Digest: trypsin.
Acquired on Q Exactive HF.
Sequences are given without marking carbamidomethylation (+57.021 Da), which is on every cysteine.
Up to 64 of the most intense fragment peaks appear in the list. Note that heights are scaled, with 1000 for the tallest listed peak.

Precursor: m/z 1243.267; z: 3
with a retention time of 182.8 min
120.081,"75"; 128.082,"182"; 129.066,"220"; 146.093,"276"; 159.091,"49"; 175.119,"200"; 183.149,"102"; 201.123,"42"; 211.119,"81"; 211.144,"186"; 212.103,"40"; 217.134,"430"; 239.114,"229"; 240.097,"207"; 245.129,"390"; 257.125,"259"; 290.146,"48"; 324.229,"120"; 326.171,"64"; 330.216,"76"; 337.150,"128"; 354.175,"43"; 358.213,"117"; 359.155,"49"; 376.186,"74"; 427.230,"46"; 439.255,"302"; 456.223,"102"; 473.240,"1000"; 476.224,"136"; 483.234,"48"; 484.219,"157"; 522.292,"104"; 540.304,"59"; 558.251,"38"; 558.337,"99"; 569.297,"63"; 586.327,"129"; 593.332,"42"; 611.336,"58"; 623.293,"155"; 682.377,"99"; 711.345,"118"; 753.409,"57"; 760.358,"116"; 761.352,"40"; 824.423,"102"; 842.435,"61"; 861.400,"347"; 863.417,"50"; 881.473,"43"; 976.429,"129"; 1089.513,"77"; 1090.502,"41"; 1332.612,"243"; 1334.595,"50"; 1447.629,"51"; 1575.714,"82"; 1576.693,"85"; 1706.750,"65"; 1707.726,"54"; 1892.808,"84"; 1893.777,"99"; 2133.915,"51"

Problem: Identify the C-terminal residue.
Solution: R (arginine).

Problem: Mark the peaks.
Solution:
120.081: immonium F
159.091: immonium W
175.119: y1
239.114: b2-H2O
240.097: b2-NH3
257.125: b2
290.146: y2
324.229: int. IPL
326.171: int. DIP
337.150: b3-NH3
354.175: b3
358.213: int. PFI
359.155: int. DTAA
376.186: int. FID
439.255: int. IDIP
473.240: int. PFID
476.224: y3
483.234: b4-H2O
484.219: b4-NH3
540.304: int. PLIDT
586.327: int. PFIDI
611.336: int. PLIDTA
623.293: y4
711.345: b6-H2O
760.358: y5
824.423: b7-H2O
842.435: b7
861.400: y6
976.429: y7
1089.513: y8
1332.612: y10
1447.629: y11
1575.714: y13
1706.750: y14
1892.808: y16
2133.915: y19

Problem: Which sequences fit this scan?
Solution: QQPFIDIPLIDTAAAGALGEMGADGWIDTHFWDR - 0.99

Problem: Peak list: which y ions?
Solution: y1, y2, y3, y4, y5, y6, y7, y8, y10, y11, y13, y14, y16 and y19.

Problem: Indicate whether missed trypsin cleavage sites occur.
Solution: No.

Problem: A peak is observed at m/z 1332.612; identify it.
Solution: The identity of the m/z 1332.612 peak is y10: the last 10 residues (GWIDTHFWDR), charge 1+.

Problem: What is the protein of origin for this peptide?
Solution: Conjugal transfer protein (pilX10, B1VJ55, Proteus mirabilis), residues 280 to 313.